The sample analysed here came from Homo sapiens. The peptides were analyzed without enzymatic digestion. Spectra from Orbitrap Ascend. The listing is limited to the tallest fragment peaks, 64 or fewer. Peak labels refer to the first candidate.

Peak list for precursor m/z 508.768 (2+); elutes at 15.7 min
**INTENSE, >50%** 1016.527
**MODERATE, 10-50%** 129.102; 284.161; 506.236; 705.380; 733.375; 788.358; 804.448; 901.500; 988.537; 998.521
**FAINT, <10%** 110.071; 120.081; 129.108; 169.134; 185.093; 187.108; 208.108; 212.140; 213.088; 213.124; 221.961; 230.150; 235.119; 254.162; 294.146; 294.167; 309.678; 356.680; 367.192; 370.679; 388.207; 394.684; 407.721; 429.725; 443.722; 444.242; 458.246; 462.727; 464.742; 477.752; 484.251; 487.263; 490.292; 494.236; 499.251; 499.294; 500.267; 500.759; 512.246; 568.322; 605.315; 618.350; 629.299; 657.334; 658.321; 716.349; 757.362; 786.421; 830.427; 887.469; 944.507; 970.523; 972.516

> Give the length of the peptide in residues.
Its length is 9 residues.

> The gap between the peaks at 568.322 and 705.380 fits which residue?
gap=137.058; residue=histidine (H); residue mass=137.059

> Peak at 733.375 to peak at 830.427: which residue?
A residue mass of 97.053, that of proline (P), matches the observed gap of 97.052.

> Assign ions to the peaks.
y2 +PA = 187.11, y3 +P = 284.16, y5 +RQ = 568.32, y6 +H = 705.38, y7 +V = 804.45, y8 +P = 901.50, b2 +DP = 213.09, b5 +VHR = 605.32, b6 +Q = 733.38, b6^2+ = 367.19, b7 +P = 830.43, b3-H2O = 294.15, b6-NH3 = 716.35, a2 = 185.09, prec = 1016.53, int PVHR = 490.29, int PVHRQ = 618.35, imm H = 110.07

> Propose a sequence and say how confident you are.
DPVHRQPPA
Probability correct: 0.99